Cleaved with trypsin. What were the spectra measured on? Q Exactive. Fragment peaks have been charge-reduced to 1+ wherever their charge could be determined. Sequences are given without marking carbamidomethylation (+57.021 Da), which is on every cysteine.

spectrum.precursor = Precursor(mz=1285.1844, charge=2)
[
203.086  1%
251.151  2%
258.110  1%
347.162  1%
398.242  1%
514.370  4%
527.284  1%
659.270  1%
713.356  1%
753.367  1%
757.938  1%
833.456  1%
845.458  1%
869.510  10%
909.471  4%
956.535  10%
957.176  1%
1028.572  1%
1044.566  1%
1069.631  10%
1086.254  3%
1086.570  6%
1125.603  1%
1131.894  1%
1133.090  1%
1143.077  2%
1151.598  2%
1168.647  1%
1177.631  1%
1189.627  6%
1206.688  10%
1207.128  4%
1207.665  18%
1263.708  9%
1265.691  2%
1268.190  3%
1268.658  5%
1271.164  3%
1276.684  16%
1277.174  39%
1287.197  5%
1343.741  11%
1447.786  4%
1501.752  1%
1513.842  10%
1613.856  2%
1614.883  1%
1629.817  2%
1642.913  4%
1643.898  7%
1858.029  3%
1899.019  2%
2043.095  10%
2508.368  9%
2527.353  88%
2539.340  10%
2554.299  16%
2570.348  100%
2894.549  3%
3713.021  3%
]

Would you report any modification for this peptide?
Yes, as follows: carbamylation on the N-terminus.

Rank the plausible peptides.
{"(carb)-LLQEGETIEGLHHLSPEELLLR": "probable"}

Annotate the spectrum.
b3 = 398.242, y4 = 514.370, b4 = 527.284, b6 = 713.356, y7 = 869.510, b8-H2O = 909.471, y8 = 956.535, y9 = 1069.631, y19²⁺ = 1086.570, b20-NH3²⁺ = 1133.090, b21-NH3²⁺ = 1189.627, y10 = 1206.688, y21²⁺ = 1207.128, p-NH3²⁺ = 1276.684, p-NH3²⁺ 13C = 1277.174, y11 = 1343.741, y13 = 1513.842, b14 = 1613.856, y14 = 1642.913, y18 = 2043.095

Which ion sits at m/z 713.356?
m/z 713.356 is identified as b6, representing the first 6 residues (LLQEGE), charge 1+.

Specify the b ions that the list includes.
b3, b4, b6 and b14.

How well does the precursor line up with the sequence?
Using the theoretical m/z of 1285.1847, one obtains an error of -0.2 ppm.

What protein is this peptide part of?
Uncharacterized protein (NEMVEDRAFT_v1g167354, A7S7E1), residues 254 to 275.